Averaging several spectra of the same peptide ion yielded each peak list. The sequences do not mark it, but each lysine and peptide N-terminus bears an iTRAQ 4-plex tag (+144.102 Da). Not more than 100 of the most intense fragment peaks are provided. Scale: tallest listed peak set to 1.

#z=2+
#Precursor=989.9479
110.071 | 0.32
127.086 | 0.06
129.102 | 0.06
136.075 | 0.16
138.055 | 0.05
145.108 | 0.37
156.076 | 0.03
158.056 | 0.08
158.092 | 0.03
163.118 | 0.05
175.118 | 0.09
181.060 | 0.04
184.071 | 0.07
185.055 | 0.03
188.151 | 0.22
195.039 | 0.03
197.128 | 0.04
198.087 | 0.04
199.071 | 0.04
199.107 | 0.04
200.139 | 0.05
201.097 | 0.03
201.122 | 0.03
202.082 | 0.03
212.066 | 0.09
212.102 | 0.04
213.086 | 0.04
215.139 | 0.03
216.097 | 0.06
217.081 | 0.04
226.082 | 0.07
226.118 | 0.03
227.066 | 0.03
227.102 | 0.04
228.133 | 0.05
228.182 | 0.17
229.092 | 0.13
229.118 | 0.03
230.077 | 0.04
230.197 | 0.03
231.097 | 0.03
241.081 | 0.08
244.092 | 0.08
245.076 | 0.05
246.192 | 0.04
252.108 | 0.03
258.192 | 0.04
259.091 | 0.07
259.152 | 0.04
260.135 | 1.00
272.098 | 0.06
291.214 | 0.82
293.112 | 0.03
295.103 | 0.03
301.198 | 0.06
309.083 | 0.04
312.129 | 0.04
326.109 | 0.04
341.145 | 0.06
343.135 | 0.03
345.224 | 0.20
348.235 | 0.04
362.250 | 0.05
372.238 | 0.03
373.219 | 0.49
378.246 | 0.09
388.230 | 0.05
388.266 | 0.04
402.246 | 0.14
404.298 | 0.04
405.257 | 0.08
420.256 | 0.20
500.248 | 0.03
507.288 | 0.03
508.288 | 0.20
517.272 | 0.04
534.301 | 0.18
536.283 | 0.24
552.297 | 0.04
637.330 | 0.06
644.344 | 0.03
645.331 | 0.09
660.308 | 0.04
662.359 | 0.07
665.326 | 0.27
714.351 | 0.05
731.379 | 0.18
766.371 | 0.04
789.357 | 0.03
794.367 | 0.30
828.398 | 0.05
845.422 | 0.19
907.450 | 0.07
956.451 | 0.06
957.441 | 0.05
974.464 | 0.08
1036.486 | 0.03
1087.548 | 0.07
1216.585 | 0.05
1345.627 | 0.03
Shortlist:
#1 DIYEELENS[Phospho]QNEK, firm, 99%
Modifications: phosphorylation on S9
Monoisotopic mass: 1977.8812 Da
Intensity explained: 62%
Bond coverage: 11 of 12
Stretches of unproven order: N8-S9
Peak identities: 136.075 immonium Y, 145.108 tag ion, 216.097 int(EN-CO), 226.082 int(EN-H2O), 231.097 int(EE-CO), 241.081 int(EE-H2O), 244.092 int(EN), 259.091 int(EE), 260.135 b1, 291.214 y1, 293.112 int(YE), 345.224 a2, 373.219 b2, 402.246 y2-H2O, 420.256 y2, 508.288 a3, 517.272 y3-NH3, 534.301 y3, 536.283 b3, 637.330 a4, 644.344 y4-H2O, 645.331 y4-NH3, 662.359 y4, 665.326 b4, 731.379 y5-H3PO4, 766.371 a5, 794.367 b5, 845.422 y6-H3PO4, 907.450 b6, 974.464 y7-H3PO4, 1036.486 b7, 1087.548 y8-H3PO4, 1216.585 y9-H3PO4, 1345.627 y10-H3PO4

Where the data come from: The sample analysed here came from Plasmodium falciparum. The fragmentation method was HCD.